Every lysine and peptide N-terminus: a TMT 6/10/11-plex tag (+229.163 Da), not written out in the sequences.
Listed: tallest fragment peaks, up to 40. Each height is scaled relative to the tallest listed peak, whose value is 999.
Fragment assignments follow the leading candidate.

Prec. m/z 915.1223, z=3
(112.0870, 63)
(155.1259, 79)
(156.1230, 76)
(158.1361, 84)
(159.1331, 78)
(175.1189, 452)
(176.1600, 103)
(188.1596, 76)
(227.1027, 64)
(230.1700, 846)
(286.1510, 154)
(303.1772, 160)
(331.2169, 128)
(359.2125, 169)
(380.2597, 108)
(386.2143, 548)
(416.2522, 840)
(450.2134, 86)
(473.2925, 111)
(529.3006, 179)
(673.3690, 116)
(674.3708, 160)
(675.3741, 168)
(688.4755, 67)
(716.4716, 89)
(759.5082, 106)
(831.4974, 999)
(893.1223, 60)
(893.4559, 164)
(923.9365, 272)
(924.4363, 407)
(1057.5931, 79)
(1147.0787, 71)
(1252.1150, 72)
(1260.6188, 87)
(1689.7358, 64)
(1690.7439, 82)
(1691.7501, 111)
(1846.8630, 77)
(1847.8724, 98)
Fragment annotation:
m/z 112.0870: imm. R-NH3
m/z 175.1189: y1
m/z 227.1027: int. PE
m/z 230.1700: whole tag
m/z 286.1510: y2-NH3
m/z 303.1772: y2
m/z 331.2169: a1
m/z 359.2125: b1
m/z 386.2143: y3-CH4SO
m/z 416.2522: b3^2+
m/z 450.2134: y3
m/z 473.2925: int. KD
m/z 529.3006: b5^2+
m/z 688.4755: a2
m/z 716.4716: b2
m/z 831.4974: b3
m/z 1057.5931: b5
Candidate sequences: {"EKDPELTTCKDQCDM[+15.9949]QR": "90%"}
Chemical formula: C104[13C]12H194N27[15N]3O39S3
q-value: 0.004
Protein match: p54 protein (p54, O49927)
Organism: Pisum sativum
Observed mass: 2742.345 Da

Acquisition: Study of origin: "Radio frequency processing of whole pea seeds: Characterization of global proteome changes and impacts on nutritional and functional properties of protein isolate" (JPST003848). In terms of species, the sample is from Lathyrus oleraceus subsp. oleraceus. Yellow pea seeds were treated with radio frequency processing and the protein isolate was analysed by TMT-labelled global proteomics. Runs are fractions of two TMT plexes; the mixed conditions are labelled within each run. Sample details: material: seed protein isolate. The proteins underwent trypsin digestion. The peptide ions were fragmented by HCD; the mass spectrometer was Q Exactive.